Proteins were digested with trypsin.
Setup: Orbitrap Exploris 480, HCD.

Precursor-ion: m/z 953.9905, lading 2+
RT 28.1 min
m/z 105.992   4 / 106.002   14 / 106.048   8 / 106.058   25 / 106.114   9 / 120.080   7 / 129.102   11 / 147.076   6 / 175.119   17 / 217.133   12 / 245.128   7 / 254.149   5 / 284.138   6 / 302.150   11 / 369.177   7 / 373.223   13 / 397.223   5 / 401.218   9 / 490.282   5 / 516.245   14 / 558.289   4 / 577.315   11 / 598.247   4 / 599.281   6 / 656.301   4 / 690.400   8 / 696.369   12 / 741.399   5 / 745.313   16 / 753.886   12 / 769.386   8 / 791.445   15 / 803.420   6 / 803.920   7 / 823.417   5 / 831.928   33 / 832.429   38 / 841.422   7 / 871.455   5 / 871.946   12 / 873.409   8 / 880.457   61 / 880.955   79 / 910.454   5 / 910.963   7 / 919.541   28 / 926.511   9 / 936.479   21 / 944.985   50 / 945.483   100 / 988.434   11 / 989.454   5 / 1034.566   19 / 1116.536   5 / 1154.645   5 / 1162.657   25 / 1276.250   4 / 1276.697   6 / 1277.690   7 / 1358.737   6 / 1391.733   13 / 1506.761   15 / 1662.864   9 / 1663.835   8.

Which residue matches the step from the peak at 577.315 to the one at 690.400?
The gap comes to 113.085. The residue that fits is leucine or isoleucine (L/I), residue mass 113.084.

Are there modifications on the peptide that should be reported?
Modifications to report: none.

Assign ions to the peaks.
| m/z | ion |
|---|---|
| 175.119 | y_1 +R |
| 490.282 | y_4 +AML |
| 577.315 | y_5 +S |
| 690.400 | y_6 +L |
| 791.445 | y_7 +T |
| 919.541 | y_8 +K |
| 1034.566 | y_9 +D |
| 1162.657 | y_10 +K |
| 1277.690 | y_11 +D |
| 1391.733 | y_12 +N |
| 696.369 | y_12^2 |
| 1506.761 | y_13 +D |
| 753.886 | y_13^2 |
| 803.420 | y_14^2 +V |
| 1662.864 | y_15 +G |
| 831.928 | y_15^2 |
| 880.457 | y_16^2 +P |
| 245.128 | b_2 +FP |
| 302.150 | b_3 +G |
| 401.218 | b_4 +V |
| 516.245 | b_5 +D |
| 745.313 | b_7 +ND |
| 873.409 | b_8 +K |
| 988.434 | b_9 +D |
| 1116.536 | b_10 +K |
| 823.417 | y_15-NH3^2 |
| 871.455 | y_16-H2O^2 |
| 871.946 | y_16-NH3^2 |
| 284.138 | b_3-H2O |
| 217.133 | a_2 |
| 373.223 | a_4 |
| 944.985 | prec-H2O^2 |
| 945.483 | prec-NH3^2 |
| 254.149 | int PGV |
| 369.177 | int PGVD |
| 598.247 | int PGVDND |
| 120.080 | immonium F |
| 803.920 | y_14^2 isotope |
| 832.429 | y_15^2 isotope |
| 880.955 | y_16^2 isotope |

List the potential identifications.
FPGVDNDKDKTLSAMLR
Est. probability: 0.99

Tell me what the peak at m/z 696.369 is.
The signal at m/z 696.369 corresponds to y_12^2, namely the last 12 residues (NDKDKTLSAMLR), charge 2+.

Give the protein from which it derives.
Tetratricopeptide TPR_2 repeat protein (Amuc_0544, B2UP12), residues 747 to 763.

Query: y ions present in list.
y1, y4, y5, y6, y7, y8, y9, y10, y11, y12, y13, y14, y15 and y16.